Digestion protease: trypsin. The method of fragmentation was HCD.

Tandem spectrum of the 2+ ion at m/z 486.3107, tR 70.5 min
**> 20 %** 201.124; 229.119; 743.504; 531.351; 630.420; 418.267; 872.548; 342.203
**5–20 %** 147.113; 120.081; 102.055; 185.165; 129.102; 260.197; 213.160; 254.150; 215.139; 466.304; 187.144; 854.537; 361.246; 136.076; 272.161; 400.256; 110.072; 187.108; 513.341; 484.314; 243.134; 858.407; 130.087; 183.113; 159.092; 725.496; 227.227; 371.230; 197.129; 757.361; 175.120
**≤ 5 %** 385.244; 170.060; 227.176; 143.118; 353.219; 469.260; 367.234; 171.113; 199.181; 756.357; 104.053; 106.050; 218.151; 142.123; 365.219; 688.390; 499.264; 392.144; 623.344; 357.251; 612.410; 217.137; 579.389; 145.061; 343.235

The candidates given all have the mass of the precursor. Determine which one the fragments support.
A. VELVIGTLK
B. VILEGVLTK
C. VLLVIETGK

A fits best. The counts of b and y ions that match are 10 for A, 4 for B and 3 for C.

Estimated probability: 0.99
Annotation: {"201.124": "a2", "229.119": "b2", "743.504": "y7", "531.351": "y5", "630.420": "y6", "418.267": "y4", "872.548": "y8", "342.203": "b3", "147.113": "y1", "102.055": "E immonium", "185.165": "internal LV-CO", "129.102": "y1-H2O", "260.197": "y2", "213.160": "internal LV", "254.150": "internal IGT-H2O", "215.139": "internal TL", "187.144": "internal TL-CO", "854.537": "y8-H2O", "361.246": "y3", "272.161": "internal IGT", "400.256": "y4-H2O", "513.341": "y5-H2O", "243.134": "internal EL", "130.087": "y1-NH3", "725.496": "y7-H2O", "371.230": "internal VIGT", "197.129": "internal TL-H2O", "385.244": "internal IGTL", "143.118": "internal IG-CO", "171.113": "internal IG", "612.410": "y6-H2O", "343.235": "y3-H2O"}